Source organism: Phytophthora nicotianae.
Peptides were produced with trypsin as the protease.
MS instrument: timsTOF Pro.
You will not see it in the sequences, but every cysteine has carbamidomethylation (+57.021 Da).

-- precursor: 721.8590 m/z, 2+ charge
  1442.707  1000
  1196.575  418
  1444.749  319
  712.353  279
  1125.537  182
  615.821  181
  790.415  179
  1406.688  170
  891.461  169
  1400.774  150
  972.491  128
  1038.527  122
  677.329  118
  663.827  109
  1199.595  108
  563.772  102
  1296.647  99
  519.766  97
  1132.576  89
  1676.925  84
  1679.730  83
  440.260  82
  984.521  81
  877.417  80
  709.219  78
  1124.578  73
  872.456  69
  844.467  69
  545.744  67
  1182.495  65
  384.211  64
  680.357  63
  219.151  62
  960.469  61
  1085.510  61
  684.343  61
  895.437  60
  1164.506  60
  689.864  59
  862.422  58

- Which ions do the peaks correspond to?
  219.151 a2, 677.329 y5, 689.864 precursor-CH4SO²⁺, 790.415 y6, 877.417 b8-H2O, 891.461 y7, 895.437 b8, 1125.537 y9, 1132.576 y10-CH4SO, 1196.575 y10, 1442.707 precursor

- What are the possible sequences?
  FVASM[+15.9949]TLEQLCK
P(correct): 99%